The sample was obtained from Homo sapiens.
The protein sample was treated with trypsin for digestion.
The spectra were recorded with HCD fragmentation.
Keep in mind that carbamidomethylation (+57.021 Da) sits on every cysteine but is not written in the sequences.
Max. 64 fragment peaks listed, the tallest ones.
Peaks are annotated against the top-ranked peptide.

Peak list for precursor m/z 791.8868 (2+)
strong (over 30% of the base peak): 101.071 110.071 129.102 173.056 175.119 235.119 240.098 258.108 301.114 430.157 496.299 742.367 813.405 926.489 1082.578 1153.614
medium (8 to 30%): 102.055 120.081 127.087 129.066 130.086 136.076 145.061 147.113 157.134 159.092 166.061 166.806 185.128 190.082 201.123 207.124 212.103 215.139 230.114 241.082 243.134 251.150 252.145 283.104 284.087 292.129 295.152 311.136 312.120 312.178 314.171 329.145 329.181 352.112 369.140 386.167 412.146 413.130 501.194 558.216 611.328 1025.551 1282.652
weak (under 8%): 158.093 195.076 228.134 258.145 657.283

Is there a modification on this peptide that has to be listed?
Yes. To be listed: carbamylation on the N-terminus.

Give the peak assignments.
101.071: imm. Q; 102.055: imm. E; 110.071: imm. H; 129.066: int AG; 145.061: a1; 157.134: int LA-CO; 158.093: y1-NH3; 173.056: b1; 175.119: y1; 185.128: int LA; 228.134: int AGV; 230.114: int QE-CO; 240.098: int QE-H2O; 251.150: int LH; 258.108: int QE; 283.104: b2-H2O; 284.087: b2-NH3; 295.152: y2-NH3; 301.114: b2; 311.136: int QEA-H2O; 312.178: y2; 329.145: int QEA; 386.167: int QEAG; 412.146: b3-H2O; 413.130: b3-NH3; 430.157: b3; 496.299: y4; 501.194: b4; 558.216: b5; 611.328: y5; 657.283: b6; 742.367: y6; 813.405: y7; 926.489: y8; 1025.551: y9; 1082.578: y10; 1153.614: y11; 1282.652: y12

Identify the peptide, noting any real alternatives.
[+43.0058]-EQEAGVLAMDALHR
Certainty: 99%
Other contenders: nothing close

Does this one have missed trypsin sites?
No missed sites.

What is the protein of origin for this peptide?
TATA-binding protein-associated factor 172 (BTAF1, O14981), residues 1481 to 1494.

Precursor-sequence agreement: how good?
m/z calculated: 791.8857. Resulting error: +1.3 ppm.

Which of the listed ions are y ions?
y1, y2, y4, y5, y6, y7, y8, y9, y10, y11 and y12.